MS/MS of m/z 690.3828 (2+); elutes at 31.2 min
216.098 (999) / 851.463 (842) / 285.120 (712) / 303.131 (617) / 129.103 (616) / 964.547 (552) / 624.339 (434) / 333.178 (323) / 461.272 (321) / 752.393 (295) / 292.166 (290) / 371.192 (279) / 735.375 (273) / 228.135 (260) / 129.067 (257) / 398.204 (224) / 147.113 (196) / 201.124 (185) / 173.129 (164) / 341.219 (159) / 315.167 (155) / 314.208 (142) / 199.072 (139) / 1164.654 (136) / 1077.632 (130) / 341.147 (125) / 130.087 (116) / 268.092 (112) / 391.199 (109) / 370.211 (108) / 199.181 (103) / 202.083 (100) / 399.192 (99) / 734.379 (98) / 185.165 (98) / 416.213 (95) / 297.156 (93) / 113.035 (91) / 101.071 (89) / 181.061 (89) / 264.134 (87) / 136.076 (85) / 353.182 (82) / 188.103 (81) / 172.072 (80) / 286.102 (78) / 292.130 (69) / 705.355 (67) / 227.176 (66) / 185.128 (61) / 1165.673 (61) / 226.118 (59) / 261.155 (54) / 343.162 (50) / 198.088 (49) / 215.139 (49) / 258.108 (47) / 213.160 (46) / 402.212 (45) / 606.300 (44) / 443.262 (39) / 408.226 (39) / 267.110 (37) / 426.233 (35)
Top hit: TNSLIVQYKGEK
P(correct): 99%
PTMs: none
Theoretical neutral mass: 1378.7456 Da
Share of listed intensity explained: 83%
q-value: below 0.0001
Residues whose order the peaks leave open: T1-N2, G10-E11
Fragment ions:
y1	147.11
y3	333.18
y4	461.27
y5	624.34
y6	752.39
y7	851.46
y7^2+	426.23
y8	964.55
y9	1077.63
y10	1164.65
b2	216.10
b3	303.13
b4	416.21
y1-H2O	129.10
y1-NH3	130.09
y3-H2O	315.17
y4-H2O	443.26
y6-H2O	734.38
y6-NH3	735.38
b2-H2O	198.09
b2-NH3	199.07
b3-H2O	285.12
b3-NH3	286.10
b4-H2O	398.20
b4-NH3	399.19
a2	188.10
SL-CO internal	173.13
IV-CO internal	185.17
LI-CO internal	199.18
SL internal	201.12
NS internal	202.08
IV internal	213.16
LI internal	227.18
VQ internal	228.14
QY-CO internal	264.13
QY internal	292.13
YK internal	292.17
SLI internal	314.21
IVQ internal	341.22
VQY internal	391.20
imm(Q)	101.07
imm(Y)	136.08

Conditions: Experimental condition: material: cell pellet. Protein digestion was performed with trypsin. Instrument for these spectra: Q Exactive.